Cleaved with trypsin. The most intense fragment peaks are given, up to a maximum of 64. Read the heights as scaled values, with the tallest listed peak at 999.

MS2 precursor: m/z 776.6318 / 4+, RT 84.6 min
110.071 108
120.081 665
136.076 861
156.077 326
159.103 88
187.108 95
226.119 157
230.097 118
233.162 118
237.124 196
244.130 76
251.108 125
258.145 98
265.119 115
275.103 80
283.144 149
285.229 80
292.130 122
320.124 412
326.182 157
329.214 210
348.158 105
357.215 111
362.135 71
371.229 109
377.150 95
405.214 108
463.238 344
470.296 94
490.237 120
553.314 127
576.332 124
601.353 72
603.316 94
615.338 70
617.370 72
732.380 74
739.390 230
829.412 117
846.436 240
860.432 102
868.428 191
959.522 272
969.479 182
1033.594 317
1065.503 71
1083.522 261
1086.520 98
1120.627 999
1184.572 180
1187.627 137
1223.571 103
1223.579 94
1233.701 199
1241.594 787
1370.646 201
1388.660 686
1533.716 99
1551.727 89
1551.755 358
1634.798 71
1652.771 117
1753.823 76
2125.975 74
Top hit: VSGILFDNIIDYTTYFGTNTEYIHGIH
Assignment confidence: 0.99
Modified residues: none
Elemental formula: C144H207N33O44
Monoisotopic mass: 3102.4975 Da
Precursor mass error: +0.2 ppm
Backbone bonds with an ion: 22 of 26
Specificity: one end was not made by the enzyme
Order not shown by the fragments: V1-S2, D7-N8, I10-D11, G25-I26
Ion assignments:
156.077,y1
326.182,y3
463.238,y4
576.332,y5
739.390,y6
868.428,y7
969.479,y8
1083.522,y9
1184.572,y10
1241.594,y11
1388.660,y12
1551.727,y13
1652.771,y14
1753.823,y15
187.108,b2
244.130,b3
357.215,b4
470.296,b5
617.370,b6
846.436,b8
959.522,b9
1187.627,b11
1065.503,y9-H2O
1223.579,y11-H2O
1370.646,y12-H2O
1533.716,y13-H2O
226.119,b3-H2O
829.412,b8-NH3
237.124,int. YT-CO
258.145,int. SGI
265.119,int. YT
371.229,int. SGIL
110.071,imm. H
120.081,imm. F
136.076,imm. Y